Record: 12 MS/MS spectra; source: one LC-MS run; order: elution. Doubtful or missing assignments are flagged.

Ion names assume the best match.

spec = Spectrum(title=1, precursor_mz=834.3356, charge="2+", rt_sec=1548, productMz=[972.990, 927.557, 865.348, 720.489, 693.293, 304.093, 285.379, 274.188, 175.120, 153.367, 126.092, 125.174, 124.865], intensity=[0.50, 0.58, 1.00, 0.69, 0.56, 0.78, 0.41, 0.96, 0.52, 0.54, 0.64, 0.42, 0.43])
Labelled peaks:
y1+ 175.120
y2+ 274.188
y6+ 693.293
y8+ 865.348
imm K(ac)-NH3 126.092
Best candidate: IEC[Carbamidomethyl]DDK[Acetyl]GDGSC[Carbamidomethyl]DVR, probability 50%; or [Acetyl]-IEC[Carbamidomethyl]DDKGDGSC[Carbamidomethyl]DVR, probability 40%

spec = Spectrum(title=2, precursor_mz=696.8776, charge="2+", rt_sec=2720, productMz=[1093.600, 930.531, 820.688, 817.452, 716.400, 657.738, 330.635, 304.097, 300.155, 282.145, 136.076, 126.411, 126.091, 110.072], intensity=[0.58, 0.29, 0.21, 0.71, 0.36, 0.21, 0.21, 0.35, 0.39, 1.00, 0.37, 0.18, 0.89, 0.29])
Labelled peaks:
y6+ 716.400
y7+ 817.452
y8+ 930.531
y9+ 1093.600
b2+ 300.155
b2-H2O+ 282.145
imm K(ac)-NH3 126.091
imm Y 136.076
Best candidate: EK[Acetyl]YLTVQNTVR, probability 85%; or another sequence or form, probability 15%
Mods: acetylation on K2
Precursor mass error: -0.2 ppm
Bonds covered: 4 of 10
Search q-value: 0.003
Protein match: Acyl-coenzyme A thioesterase 9, mitochondrial (ACOT9, Q9Y305)
Protein's organism: Homo sapiens

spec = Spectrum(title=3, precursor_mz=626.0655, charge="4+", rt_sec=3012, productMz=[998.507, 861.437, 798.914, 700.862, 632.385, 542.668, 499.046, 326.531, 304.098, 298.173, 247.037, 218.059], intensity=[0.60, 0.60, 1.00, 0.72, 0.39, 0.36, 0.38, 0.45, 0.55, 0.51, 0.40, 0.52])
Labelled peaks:
y7+ 861.437
y8+ 998.507
y12++ 700.862
y14++ 798.914
b2+ 218.059
int(PVT) 298.173
Best candidate: GC[Carbamidomethyl]FQAEIVPVTTTVHDDK[Acetyl]GTKR, probability 35%; or GC[Carbamidomethyl]FQAEIVPVTTTVHDDKGTK[Acetyl]R, probability 25%; or another sequence or form, probability 40%

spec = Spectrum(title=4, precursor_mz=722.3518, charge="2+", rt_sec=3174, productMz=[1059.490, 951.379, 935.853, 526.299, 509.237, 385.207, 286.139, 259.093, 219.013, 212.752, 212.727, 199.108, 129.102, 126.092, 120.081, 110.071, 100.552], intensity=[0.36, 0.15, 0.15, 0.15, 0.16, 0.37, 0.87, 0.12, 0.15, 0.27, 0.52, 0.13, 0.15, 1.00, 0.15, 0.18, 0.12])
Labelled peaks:
y4+ 526.299
y8+ 1059.490
b2+ 286.139
b3+ 385.207
y1-H2O+ 129.102
int(IEHE) 509.237
imm H 110.071
imm K(ac)-NH3 126.092
Best candidate: DK[Acetyl]VMC[Carbamidomethyl]IEHEIK, probability 85%; or another sequence or form, probability 15%
Mods: acetylation on K2 and carbamidomethylation on C5
Precursor mass error: -0.5 ppm
Bonds covered: 3 of 10
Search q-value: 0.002
Protein match: Signal transducer and activator of transcription 1-alpha/beta (STAT1, P42224)
Protein's organism: Homo sapiens

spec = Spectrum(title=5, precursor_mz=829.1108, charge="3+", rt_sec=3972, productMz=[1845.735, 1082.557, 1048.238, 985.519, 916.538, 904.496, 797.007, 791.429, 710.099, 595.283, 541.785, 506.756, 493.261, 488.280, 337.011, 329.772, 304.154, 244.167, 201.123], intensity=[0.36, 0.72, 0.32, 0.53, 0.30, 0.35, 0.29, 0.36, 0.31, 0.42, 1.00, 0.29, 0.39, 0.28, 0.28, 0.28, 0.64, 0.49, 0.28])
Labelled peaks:
y2+ 244.167
y4+ 488.280
y9+ 985.519
y9++ 493.261
y10+ 1082.557
y10++ 541.785
b8+ 791.429
b9+ 904.496
int(PPTGNQ) 595.283
Best candidate: GQAGGK[Acetyl]LHIIEVGTPPTGNQPFPK, probability 70%; or [Acetyl]-GQAGGKLHIIEVGTPPTGNQPFPK, probability 20%
Protein match: Clathrin heavy chain 1 (CLTC, Q00610)
Protein's organism: Homo sapiens

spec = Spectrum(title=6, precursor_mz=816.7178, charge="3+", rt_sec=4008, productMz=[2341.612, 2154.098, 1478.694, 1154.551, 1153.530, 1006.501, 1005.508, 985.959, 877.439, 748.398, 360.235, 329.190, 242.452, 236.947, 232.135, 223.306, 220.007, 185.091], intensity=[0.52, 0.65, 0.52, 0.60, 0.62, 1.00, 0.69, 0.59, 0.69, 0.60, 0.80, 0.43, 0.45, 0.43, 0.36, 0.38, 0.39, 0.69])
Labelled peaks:
y3+ 360.235
y7+ 748.398
y8+ 877.439
y10+ 1153.530
y17++ 985.959
b2-H2O+ 185.091
Best candidate: TTQFSC[Carbamidomethyl]TLGEK[Acetyl]FEETTADGRK, probability 90%
Mods: carbamidomethylation on C6 and acetylation on K11
Precursor mass error: +1.7 ppm
Bonds covered: 5 of 20
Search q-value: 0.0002
Protein match: Fatty acid-binding protein 5 (FABP5, Q01469)
Protein's organism: Homo sapiens

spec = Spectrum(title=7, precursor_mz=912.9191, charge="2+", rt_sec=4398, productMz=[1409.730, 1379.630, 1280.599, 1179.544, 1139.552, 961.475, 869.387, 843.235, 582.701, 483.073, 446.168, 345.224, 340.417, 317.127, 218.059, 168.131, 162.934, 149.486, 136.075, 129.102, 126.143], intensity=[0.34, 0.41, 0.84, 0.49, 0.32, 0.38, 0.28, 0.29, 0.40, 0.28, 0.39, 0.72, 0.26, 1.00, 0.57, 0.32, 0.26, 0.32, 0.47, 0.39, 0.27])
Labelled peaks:
y3+ 345.224
y8+ 961.475
y10+ 1179.544
y11+ 1280.599
b2+ 218.059
b3+ 317.127
b4+ 446.168
Best candidate: C[Carbamidomethyl]GVEVTSMK[Acetyl]AMEDLGR, probability 90%
Mods: carbamidomethylation on C1 and acetylation on K9
Precursor mass error: +1.1 ppm
Bonds covered: 7 of 15
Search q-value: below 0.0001
Protein match: Long-chain-fatty-acid--CoA ligase 1 (ACSL1, P33121)
Protein's organism: Homo sapiens

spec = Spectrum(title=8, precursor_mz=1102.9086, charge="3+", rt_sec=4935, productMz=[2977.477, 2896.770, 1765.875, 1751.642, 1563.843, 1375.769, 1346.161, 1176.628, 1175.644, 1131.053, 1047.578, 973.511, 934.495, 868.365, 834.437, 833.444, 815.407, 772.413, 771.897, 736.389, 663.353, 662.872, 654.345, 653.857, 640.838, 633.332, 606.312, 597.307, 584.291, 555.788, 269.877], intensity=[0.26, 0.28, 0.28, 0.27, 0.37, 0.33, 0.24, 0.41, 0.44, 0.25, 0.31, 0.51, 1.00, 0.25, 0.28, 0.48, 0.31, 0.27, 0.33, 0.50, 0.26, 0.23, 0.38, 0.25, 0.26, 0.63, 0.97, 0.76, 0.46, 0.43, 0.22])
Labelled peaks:
y6+ 633.332
y8+ 833.444
y9+ 934.495
y10+ 1047.578
y11+ 1175.644
y15+ 1563.843
b8+ 973.511
b9++ 555.788
b10++ 606.312
b12++ 736.389
b10-H2O++ 597.307
b11-NH3++ 654.345
Best candidate: RLDK[Acetyl]FAAEHTIFASNTSSLQITSIANATTR, probability 85%; or another sequence or form, probability 15%
Mods: acetylation on K4
Precursor mass error: +1.1 ppm
Bonds covered: 10 of 29
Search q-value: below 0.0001
Protein match: Hydroxyacyl-coenzyme A dehydrogenase, mitochondrial (HADH, Q16836)
Protein's organism: Homo sapiens

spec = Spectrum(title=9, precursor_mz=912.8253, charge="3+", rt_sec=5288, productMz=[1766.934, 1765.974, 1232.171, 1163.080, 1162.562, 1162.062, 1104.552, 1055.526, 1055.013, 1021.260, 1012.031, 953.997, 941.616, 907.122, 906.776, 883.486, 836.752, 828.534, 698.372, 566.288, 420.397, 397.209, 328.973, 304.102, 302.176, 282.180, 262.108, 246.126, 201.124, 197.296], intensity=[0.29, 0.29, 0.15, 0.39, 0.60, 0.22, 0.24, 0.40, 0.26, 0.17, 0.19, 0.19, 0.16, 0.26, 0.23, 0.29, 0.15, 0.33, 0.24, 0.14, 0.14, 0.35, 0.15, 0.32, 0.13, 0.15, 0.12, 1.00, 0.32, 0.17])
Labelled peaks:
y7+ 828.534
y8+ 941.616
y15+ 1765.974
y15++ 883.486
y22++ 1232.171
b20++ 1104.552
a2+ 246.126
int(IPA) 282.180
int(PALD) 397.209
Best candidate: C[Carbamidomethyl]IPALDSLTPANEDQK[Acetyl]IGIEIIKR, probability 60%; or another sequence or form, probability 40%

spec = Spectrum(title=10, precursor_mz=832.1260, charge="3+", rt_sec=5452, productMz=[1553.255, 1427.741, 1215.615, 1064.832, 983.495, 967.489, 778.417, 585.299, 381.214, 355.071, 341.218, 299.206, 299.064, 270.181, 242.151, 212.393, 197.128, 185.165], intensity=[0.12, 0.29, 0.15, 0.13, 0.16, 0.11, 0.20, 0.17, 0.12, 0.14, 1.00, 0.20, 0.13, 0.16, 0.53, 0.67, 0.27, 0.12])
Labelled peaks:
y3+ 341.218
y9+ 983.495
y13+ 1427.741
y14++ 778.417
b3+ 242.151
int(VK[Acetyl]) 270.181
int(K[Acetyl]K) 299.206
int(WEVK[Acetyl]) 585.299
Best candidate: AAVLWEVK[Acetyl]KPFSIEDVEVAPPK, probability 45%; or AAVLWEVKK[Acetyl]PFSIEDVEVAPPK, probability 10%; or another sequence or form, probability 45%

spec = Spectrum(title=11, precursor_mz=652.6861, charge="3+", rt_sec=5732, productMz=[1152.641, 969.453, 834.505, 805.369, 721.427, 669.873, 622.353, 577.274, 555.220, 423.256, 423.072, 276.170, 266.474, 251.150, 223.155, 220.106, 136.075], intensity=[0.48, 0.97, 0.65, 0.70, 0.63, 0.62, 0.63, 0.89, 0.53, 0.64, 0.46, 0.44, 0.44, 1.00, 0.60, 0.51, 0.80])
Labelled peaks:
y3+ 423.256
y5+ 622.353
y6+ 721.427
y7+ 834.505
b2+ 251.150
b5+ 577.274
b7+ 805.369
a2+ 223.155
int(PNDPM) 555.220
imm Y 136.075
Best candidate: HLPNDPMFK[Acetyl]LVAQLYK, probability 90%
Mods: acetylation on K9
Precursor mass error: +1.3 ppm
Bonds covered: 7 of 15
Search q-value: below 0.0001
Protein match: Citrate synthase, mitochondrial (CS, O75390)
Protein's organism: Homo sapiens

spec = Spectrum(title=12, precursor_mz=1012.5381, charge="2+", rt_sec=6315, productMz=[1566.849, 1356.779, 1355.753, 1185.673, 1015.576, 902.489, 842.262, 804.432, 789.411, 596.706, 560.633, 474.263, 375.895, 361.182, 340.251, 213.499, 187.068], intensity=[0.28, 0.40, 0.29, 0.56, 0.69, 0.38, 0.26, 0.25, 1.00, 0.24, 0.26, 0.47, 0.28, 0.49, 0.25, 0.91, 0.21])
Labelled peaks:
y3+ 361.182
y4+ 474.263
y7+ 789.411
y8+ 902.489
y9+ 1015.576
y10+ 1185.673
Best candidate: GVDEGPNGLK[Acetyl]LISEVIGER, probability 90%
Mods: acetylation on K10
Precursor mass error: +1.5 ppm
Bonds covered: 6 of 18
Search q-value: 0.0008
Protein match: Glycerol-3-phosphate dehydrogenase [NAD(+)], cytoplasmic (GPD1, P21695)
Protein's organism: Homo sapiens

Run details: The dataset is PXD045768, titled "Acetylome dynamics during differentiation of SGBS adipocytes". Sample: Homo sapiens. Experimental condition: strain: SGBS; material: differentiating adipocytes (cells); treatment: adipogenic differentiation; extract: acetyl-lysine immunoaffinity enriched peptides. Cleaved with trypsin. For these measurements the instrument was Q Exactive HF.